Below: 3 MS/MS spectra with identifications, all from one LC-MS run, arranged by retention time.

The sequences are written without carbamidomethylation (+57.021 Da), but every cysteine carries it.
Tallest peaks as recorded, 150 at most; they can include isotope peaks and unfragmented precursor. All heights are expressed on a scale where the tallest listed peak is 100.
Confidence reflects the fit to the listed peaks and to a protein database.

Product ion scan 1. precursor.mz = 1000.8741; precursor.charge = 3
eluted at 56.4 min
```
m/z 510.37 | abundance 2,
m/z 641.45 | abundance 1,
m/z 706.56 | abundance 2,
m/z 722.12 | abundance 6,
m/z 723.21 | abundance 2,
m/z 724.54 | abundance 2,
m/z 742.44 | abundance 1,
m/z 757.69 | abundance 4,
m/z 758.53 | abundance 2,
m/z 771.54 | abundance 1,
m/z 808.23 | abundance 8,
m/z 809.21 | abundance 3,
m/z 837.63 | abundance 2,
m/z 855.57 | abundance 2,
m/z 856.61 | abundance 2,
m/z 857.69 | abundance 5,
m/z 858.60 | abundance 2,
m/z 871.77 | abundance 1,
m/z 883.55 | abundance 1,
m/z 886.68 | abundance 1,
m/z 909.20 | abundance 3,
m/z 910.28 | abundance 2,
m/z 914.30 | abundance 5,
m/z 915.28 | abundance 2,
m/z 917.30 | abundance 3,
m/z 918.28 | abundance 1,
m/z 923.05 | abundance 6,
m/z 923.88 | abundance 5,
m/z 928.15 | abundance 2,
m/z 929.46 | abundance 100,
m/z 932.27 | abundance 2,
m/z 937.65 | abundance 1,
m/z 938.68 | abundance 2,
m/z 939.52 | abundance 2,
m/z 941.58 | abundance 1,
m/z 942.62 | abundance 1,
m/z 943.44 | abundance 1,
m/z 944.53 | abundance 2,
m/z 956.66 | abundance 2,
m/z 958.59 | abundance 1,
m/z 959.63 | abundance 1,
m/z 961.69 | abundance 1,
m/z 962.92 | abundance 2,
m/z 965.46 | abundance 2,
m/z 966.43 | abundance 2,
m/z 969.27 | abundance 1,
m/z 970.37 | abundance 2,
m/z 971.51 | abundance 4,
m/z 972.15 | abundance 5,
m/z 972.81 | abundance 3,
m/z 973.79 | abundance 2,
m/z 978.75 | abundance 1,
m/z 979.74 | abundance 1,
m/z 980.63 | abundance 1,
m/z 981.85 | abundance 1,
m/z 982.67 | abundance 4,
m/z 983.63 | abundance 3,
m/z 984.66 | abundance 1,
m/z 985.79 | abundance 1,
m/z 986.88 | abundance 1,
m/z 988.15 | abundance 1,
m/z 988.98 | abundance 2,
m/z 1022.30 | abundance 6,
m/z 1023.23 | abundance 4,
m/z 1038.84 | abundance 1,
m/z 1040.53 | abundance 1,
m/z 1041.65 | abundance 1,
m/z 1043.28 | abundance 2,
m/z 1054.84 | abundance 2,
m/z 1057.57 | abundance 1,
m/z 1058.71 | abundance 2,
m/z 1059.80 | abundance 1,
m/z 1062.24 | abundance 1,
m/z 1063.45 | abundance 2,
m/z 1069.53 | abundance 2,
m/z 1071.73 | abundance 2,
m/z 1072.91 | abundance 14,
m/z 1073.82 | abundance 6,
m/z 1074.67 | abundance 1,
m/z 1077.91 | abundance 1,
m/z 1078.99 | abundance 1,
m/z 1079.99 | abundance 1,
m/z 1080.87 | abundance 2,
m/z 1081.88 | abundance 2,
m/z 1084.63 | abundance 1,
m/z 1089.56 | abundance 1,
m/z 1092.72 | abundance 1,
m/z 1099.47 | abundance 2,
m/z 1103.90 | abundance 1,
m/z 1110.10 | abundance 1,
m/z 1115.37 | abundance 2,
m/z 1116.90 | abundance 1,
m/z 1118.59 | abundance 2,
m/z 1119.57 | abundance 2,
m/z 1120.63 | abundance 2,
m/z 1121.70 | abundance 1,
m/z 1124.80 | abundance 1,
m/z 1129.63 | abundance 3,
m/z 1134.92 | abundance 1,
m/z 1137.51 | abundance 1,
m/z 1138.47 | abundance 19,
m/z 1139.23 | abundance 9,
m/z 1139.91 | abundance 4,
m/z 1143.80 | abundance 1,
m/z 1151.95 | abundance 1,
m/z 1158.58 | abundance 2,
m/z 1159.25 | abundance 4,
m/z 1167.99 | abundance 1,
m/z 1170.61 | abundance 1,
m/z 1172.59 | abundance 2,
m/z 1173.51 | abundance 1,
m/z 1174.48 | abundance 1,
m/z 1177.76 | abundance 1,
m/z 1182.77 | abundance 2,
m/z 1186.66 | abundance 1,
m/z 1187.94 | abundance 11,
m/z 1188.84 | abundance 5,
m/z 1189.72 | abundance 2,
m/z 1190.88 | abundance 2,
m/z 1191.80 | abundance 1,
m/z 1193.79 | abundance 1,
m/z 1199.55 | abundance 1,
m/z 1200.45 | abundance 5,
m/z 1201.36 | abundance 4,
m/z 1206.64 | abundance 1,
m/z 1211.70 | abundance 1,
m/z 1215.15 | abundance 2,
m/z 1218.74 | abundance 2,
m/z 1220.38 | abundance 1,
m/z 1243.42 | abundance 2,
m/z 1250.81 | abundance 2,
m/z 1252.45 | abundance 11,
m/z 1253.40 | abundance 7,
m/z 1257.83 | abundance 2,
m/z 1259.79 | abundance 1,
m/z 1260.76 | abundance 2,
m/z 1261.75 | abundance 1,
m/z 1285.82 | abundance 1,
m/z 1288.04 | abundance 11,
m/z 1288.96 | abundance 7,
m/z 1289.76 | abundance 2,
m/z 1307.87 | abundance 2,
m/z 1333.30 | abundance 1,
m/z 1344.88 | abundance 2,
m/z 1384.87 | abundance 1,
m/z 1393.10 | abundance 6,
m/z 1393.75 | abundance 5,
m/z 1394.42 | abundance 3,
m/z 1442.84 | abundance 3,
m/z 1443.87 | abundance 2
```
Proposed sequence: LTPLAEVMTTDLVTAPEGTTADAAGALLKK as its M+2 isotope
Certainty: 99%
Monoisotopic mass: 2997.5944 Da | Backbone bonds with an ion: 8 of 29 | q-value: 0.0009 | Neutral mass: 2999.600 Da (M+2 peak)
Peaks accounted for: 1058.71 -> y(11); 1442.84 -> y(15); 722.12 -> y(15)^2; 857.69 -> y(18)^2; 1072.91 -> y(22)^2; 1138.47 -> y(23)^2; 1187.94 -> y(24)^2; 1252.45 -> y(25)^2; 1288.04 -> y(26)^2; 724.54 -> b(7); 1059.80 -> y(11) M+1; 1443.87 -> y(15) M+1

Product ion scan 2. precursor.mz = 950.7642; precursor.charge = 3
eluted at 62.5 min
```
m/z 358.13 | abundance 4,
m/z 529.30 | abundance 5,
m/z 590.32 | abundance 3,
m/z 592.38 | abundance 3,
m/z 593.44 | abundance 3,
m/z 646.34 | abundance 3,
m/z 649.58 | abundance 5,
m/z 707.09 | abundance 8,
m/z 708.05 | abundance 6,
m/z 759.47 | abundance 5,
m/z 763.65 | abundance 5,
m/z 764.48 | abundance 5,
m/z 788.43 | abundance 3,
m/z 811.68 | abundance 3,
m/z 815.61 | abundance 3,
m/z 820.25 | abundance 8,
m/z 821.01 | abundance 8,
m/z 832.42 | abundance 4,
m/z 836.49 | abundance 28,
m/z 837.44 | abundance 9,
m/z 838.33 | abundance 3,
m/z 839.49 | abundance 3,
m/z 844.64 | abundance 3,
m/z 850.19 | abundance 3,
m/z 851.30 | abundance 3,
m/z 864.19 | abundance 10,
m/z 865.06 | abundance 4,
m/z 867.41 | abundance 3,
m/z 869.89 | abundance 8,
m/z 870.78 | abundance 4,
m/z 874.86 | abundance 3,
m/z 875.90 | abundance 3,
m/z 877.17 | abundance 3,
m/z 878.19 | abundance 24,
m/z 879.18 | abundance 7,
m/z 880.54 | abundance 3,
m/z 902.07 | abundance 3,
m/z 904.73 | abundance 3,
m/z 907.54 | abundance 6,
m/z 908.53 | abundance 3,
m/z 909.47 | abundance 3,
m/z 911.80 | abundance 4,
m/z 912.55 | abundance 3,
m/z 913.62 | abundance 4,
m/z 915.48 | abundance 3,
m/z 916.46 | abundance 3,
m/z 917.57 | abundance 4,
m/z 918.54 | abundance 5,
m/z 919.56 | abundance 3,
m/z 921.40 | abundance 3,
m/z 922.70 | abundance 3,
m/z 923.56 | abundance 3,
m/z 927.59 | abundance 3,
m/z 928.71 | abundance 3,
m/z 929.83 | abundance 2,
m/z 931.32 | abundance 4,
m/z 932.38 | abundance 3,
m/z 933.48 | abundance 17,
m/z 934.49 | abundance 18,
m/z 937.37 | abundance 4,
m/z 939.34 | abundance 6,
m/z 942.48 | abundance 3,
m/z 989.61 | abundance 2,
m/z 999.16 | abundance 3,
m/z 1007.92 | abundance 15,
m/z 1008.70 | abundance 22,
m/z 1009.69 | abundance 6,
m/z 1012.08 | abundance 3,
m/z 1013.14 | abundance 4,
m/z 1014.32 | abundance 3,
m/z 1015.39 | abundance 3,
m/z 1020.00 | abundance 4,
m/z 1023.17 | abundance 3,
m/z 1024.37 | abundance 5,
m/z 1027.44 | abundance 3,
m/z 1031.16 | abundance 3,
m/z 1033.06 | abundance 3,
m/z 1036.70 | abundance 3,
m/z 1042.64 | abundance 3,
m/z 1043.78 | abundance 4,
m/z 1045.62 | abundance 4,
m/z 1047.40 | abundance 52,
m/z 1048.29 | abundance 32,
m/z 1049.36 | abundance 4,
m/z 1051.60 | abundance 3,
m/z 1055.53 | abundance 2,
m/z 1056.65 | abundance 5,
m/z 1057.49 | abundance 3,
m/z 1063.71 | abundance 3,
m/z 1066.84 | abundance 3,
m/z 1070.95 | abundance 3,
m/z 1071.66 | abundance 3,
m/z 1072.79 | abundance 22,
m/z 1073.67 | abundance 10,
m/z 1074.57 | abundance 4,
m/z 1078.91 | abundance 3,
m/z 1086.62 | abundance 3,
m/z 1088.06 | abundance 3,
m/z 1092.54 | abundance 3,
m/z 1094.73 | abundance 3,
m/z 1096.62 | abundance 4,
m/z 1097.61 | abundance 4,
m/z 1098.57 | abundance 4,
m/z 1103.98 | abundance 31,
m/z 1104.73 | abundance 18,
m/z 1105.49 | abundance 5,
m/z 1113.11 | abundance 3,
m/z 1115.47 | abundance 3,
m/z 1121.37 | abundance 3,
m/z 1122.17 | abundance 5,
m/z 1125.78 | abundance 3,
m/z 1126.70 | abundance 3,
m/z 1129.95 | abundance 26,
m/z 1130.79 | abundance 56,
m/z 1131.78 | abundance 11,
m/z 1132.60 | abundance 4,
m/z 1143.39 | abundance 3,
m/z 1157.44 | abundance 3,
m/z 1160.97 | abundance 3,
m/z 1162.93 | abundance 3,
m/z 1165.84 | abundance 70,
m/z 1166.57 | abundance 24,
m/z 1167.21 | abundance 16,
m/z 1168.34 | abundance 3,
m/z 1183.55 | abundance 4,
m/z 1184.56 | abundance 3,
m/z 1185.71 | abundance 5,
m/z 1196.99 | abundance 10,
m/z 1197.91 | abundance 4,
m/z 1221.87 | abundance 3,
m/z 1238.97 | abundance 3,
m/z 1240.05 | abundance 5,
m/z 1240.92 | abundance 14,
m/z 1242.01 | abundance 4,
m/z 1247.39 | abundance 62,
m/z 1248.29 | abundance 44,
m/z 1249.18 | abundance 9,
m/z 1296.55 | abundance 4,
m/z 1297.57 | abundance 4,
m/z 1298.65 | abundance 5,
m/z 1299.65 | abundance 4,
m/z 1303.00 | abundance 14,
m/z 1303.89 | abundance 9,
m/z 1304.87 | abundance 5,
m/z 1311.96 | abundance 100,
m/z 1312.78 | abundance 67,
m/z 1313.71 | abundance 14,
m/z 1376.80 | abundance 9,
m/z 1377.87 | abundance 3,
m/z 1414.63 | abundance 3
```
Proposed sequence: VEEYADEIFDLLDN(+0.98)GAHMYFCGLK
Certainty: 85%
Other candidates: none of these 15%
Monoisotopic mass: 2849.2564 Da | Backbone bonds with an ion: 10 of 23 | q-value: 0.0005 | Neutral mass: 2849.271 Da
Peaks accounted for: 1055.53 -> y(8); 1298.65 -> y(11); 820.25 -> y(14)^2; 878.19 -> y(15)^2; 1007.92 -> y(17)^2; 1072.79 -> y(18)^2; 1129.95 -> y(19)^2; 1165.84 -> y(20)^2; 1247.39 -> y(21)^2; 1311.96 -> y(22)^2; 358.13 -> b(3); 836.49 -> b(7); 1166.57 -> y(10)-NH3; 707.09 -> b(6) or y(12)^2; 837.44 -> b(7) M+1; 1299.65 -> y(11) M+1

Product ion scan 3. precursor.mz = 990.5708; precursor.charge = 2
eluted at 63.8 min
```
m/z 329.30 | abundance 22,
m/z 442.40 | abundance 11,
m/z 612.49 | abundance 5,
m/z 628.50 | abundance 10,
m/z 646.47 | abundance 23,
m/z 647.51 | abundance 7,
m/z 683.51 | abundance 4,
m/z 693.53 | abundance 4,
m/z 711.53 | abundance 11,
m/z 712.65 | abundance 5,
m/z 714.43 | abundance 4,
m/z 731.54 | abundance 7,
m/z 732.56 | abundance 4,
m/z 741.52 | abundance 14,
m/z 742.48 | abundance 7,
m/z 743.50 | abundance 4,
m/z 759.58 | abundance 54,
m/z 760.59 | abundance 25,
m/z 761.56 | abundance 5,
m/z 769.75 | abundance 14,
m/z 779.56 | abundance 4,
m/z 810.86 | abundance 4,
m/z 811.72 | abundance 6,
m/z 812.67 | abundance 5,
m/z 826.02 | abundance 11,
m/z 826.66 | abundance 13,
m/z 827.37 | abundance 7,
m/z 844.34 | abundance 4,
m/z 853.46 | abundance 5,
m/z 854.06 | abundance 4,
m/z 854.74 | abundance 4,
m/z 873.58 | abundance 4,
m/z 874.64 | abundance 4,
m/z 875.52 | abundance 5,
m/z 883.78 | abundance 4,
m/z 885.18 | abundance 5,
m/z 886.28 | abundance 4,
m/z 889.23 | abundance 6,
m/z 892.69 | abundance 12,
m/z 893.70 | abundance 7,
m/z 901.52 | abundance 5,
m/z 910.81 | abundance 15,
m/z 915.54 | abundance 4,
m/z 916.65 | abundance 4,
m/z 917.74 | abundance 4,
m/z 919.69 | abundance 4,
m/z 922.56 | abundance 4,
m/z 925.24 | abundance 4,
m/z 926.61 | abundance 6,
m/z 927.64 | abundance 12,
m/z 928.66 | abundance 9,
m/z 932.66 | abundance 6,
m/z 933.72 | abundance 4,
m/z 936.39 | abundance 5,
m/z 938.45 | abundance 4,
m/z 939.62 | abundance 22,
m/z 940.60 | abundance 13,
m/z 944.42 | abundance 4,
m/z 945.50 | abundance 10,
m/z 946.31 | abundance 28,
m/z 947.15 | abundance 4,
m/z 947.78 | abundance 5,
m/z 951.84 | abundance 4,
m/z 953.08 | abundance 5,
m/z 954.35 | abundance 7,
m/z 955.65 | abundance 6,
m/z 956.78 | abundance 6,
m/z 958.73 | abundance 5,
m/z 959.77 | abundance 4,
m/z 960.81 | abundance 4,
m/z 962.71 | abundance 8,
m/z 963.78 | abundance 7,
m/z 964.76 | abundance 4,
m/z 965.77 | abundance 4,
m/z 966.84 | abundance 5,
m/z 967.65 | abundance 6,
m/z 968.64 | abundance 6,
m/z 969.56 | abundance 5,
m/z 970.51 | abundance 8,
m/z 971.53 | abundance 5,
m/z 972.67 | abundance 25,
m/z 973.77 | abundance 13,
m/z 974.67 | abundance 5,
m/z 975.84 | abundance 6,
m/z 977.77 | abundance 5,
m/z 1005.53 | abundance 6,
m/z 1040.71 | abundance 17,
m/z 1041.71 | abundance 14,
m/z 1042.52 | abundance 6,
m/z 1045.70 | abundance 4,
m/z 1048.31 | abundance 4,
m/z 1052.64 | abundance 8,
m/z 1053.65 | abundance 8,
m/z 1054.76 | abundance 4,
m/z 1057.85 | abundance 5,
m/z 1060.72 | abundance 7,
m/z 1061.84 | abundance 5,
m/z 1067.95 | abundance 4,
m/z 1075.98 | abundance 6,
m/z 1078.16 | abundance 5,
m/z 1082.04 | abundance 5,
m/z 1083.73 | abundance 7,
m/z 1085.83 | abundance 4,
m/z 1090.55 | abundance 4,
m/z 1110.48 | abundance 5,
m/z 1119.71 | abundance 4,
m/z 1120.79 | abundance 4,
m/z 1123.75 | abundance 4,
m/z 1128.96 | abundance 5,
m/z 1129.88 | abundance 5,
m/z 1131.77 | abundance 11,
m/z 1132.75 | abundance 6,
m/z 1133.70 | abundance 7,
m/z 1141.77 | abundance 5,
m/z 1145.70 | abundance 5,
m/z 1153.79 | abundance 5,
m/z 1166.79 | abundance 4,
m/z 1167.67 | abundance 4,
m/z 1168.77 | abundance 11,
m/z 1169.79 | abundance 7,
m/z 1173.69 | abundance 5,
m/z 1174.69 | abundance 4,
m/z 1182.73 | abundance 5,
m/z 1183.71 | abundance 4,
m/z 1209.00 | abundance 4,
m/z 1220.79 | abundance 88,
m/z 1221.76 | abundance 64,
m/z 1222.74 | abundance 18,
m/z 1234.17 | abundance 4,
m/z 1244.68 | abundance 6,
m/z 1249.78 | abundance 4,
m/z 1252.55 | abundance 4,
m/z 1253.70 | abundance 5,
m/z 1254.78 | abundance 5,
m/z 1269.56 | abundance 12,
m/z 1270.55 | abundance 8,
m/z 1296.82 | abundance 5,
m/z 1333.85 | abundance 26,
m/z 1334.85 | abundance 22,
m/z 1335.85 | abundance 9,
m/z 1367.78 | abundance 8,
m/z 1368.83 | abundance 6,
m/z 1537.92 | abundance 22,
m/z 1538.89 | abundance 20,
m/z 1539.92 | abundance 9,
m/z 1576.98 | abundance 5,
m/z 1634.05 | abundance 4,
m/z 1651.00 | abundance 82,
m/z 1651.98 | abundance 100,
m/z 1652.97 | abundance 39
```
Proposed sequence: AFALSGVLPALQQAGLLPAAA as its M+1 isotope
Certainty: 99%
Monoisotopic mass: 1978.1251 Da | Backbone bonds with an ion: 11 of 20 | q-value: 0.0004 | Neutral mass: 1979.127 Da (M+1 peak)
Peaks accounted for: 329.30 -> y(4); 442.40 -> y(5); 612.49 -> y(7); 683.51 -> y(8); 939.62 -> y(10); 1052.64 -> y(11); 1123.75 -> y(12); 1220.79 -> y(13); 1333.85 -> y(14); 1576.98 -> y(17); 646.47 -> b(7); 759.58 -> b(8); 927.64 -> b(10); 1040.71 -> b(11); 1168.77 -> b(12); 1296.82 -> b(13); 1367.78 -> b(14); 1537.92 -> b(16); 1651.00 -> b(17); 922.56 -> y(10)-NH3; 628.50 -> b(7)-H2O; 741.52 -> b(8)-H2O; 1634.05 -> b(17)-NH3; 731.54 -> a(8); 647.51 -> b(7) M+1; 742.48 -> b(8)-H2O M+1; 760.59 -> b(8) M+1; 928.66 -> b(10) M+1; 940.60 -> y(10) M+1; 1041.71 -> b(11) M+1; 1169.79 -> b(12) M+1; 1221.76 -> y(13) M+1; 1334.85 -> y(14) M+1; 1368.83 -> b(14) M+1; 1538.89 -> b(16) M+1; 1651.98 -> b(17) M+1

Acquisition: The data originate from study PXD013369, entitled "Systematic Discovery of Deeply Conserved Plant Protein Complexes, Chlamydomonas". This one is from Chlamydomonas reinhardtii. Conditions of this sample: run type: fraction series; material: whole cells; fraction: 50. The protein sample was treated with trypsin for digestion. Fragmentation was carried out by CID. Fragment masses are of low resolution, good to about 0.5 m/z.